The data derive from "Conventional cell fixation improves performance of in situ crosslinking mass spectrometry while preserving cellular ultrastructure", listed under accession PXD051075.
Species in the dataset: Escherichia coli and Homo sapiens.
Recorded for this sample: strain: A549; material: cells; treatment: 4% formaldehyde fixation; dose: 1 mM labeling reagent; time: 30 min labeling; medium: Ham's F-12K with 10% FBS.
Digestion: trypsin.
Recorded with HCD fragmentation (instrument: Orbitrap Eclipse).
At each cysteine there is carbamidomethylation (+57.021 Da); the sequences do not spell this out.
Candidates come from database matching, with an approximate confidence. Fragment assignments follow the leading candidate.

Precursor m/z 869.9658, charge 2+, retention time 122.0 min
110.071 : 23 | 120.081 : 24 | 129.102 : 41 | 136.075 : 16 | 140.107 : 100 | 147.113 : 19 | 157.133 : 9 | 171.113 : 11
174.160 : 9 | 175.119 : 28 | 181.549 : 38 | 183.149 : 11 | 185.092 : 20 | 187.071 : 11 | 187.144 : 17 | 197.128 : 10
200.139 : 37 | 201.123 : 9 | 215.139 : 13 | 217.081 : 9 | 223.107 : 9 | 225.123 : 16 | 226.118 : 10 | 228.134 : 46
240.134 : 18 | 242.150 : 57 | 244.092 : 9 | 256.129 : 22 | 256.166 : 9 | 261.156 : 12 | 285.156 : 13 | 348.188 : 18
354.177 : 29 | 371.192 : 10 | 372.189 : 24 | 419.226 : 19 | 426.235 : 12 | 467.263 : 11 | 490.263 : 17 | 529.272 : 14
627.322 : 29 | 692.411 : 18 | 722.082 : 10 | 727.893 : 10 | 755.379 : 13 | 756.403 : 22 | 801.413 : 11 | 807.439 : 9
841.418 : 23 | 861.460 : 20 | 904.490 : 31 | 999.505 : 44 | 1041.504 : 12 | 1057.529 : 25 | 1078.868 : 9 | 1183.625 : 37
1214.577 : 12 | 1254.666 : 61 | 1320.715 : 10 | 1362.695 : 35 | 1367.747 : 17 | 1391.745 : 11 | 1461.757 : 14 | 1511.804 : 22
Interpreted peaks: 147.11 (y1); 261.16 (y2); 348.19 (y3); 419.23 (y4); 490.26 (y5); 627.32 (y6); 755.38 (y7); 999.51 (y9); 1183.63 (y10); 1254.67 (y11); 1367.75 (y12); 727.89 (y13^2); 1511.80 (y14); 756.40 (y14^2); 228.13 (b2); 285.16 (b3); 372.19 (b4); 1320.72 (b12); 1391.75 (b13); 129.10 (y1-H2O); 354.18 (b4-H2O); 467.26 (b5-H2O); 1461.76 (b14-NH3); 200.14 (a2); 861.46 (p-NH3^2); 171.11 (int LG); 201.12 (int SI); 242.15 (int LQ); 256.17 (int AK[+56.0262]); 110.07 (imm H)
Assignment: NLGSIAK[+56.0262]MLQHAASNK [good, 90%]
Calculated monoisotopic mass: 1737.9196 Da
Mass error: -1.5 ppm
Share of listed intensity explained: 53%
Bonds covered: 13 of 15
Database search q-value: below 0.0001
Protein: Ras GTPase-activating-like protein IQGAP1 (IQGAP1, P46940)
Residues: 1224-1239
Precursor neutral mass: 1737.917 Da
Order not shown by the fragments: N1-L2, M8-L9